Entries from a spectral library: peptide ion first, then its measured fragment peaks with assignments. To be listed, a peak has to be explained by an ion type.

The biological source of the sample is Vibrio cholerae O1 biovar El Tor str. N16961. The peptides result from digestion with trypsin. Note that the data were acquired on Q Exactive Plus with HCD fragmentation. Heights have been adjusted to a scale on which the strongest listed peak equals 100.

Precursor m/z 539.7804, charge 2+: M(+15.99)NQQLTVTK
101.071 28 Imm-Q
129.102 58 y1-18
130.086 41 y1-17
147.112 69 y1
198.086 19 b2-64
230.149 20 y2-18
245.057 19 b2-17
248.159 100 y2
262.084 34 b2
347.227 38 y3
373.115 17 b3-17
390.142 28 b3
448.275 73 y4
507.781 17 precursor-64(2+)
518.198 13 b4
531.266 21 precursor-17(2+)
561.358 57 y5
672.392 31 y6-17
800.449 32 y7-17
817.474 39 y7
931.519 26 y8
How sure: confident, 99%

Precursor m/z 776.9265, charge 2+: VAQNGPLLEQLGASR
101.071 51 Imm-Q
143.118 19 a2
171.113 22 b2
175.119 23 y1
200.102 14 int(AQ)
299.171 19 b3
390.208 31 y4
503.293 18 y5
542.315 12 y10(2+)
631.352 37 y6
682.868 15 y13-18(2+)
683.365 17 y13-17(2+)
760.398 100 y7
873.478 55 y8
1083.615 80 y10
1140.638 62 y11
1254.680 51 y12
How sure: confident, 99%

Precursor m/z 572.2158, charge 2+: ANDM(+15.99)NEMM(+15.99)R
102.055 35 Imm-E
158.092 21 a2
169.061 47 b2-17
175.118 61 y1
186.087 72 b2
284.087 36 b3-17
301.114 68 b3
322.154 26 y2
389.195 37 y3-64
453.195 67 y3
518.236 25 y4-64
582.236 49 y4
632.284 49 y5-64
696.278 65 y5
779.312 46 y6-64
843.318 47 y6
894.343 100 y7-64
958.341 41 y7
How sure: probable, 90%
Other contenders: ANDM(+15.99)NEM(+15.99)MR (unlikely, 5%)

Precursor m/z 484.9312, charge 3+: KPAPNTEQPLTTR
101.071 13 Imm-Q
102.055 21 Imm-E
175.118 16 y1
226.154 7 b2
294.178 14 y5(2+)
297.190 7 b3
377.213 20 y3
490.296 16 y4
508.287 12 b5
587.349 100 y5
591.323 9 b6-18
609.334 19 b6
698.384 12 y6-17
715.406 19 y6
738.375 23 b7
866.433 13 b8
How sure: confident, 99%

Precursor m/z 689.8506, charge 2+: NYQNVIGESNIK
101.071 44 Imm-Q
129.102 51 y1-18
136.075 48 Imm-Y
147.112 30 y1
250.117 74 a2
278.112 21 b2
406.169 29 b3
461.271 28 y4
619.277 18 b5
647.334 90 y6
760.417 100 y7
859.485 27 y8
973.528 60 y9
1084.561 21 y10-17
1101.585 24 y10
How sure: confident, 99%